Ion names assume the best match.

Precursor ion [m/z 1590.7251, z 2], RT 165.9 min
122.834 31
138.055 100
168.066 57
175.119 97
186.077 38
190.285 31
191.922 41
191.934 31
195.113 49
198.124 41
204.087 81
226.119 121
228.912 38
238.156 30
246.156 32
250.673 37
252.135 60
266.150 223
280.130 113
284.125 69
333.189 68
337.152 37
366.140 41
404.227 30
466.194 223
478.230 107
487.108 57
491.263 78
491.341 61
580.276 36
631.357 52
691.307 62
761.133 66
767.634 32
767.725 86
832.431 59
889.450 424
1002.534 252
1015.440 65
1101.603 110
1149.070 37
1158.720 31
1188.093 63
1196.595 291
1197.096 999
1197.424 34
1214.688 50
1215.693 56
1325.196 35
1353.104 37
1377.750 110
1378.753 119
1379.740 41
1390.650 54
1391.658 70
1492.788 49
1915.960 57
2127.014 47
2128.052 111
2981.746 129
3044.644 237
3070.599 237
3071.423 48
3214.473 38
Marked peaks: 175.119: y1, 246.156: y2, 333.189: y3, 404.227: y4, 631.357: y7, 832.431: y10, 889.450: y11, 1002.534: y12, 1101.603: y13, 1214.688: y14, 1377.750: y15, 1492.788: y16, 2127.014: y22, 1196.595: y25(2+), 1188.093: y25-NH3(2+), 280.130: b3-H3PO4, 337.152: b4-H3PO4, 466.194: b5-H3PO4, 691.307: b7-H3PO4, 266.150: internal-PPA, 284.125: internal-PGE, 478.230: internal-PPAPD, 491.263: internal-PQPPA, 1215.693: y14 M+1, 1378.753: y15 M+1
First choice: [Acetyl]-AS[Phospho]PGEPQPPAPDTSSFDYLVIGGGSGGLASAR (0.99)
Modifications: acetylation on the N-terminus and phosphorylation on S2; Elemental formula: C135H207N36O51P; Calculated mass: 3179.4449 Da; Mass error: -2.9 ppm; Share of listed intensity explained: 45%; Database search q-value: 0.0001; Protein: Glutathione reductase, mitochondrial (Gsr, P47791); Taxon: Mus musculus; Neutral mass: 3179.436 Da

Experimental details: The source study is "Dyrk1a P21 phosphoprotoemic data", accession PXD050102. Taxonomy: Mus musculus. Sample conditions: material: whole brain; time: postnatal day 21; extract: phosphopeptide immunoaffinity enrichment. Digestion protease: trypsin. These are HCD spectra acquired on Orbitrap Fusion.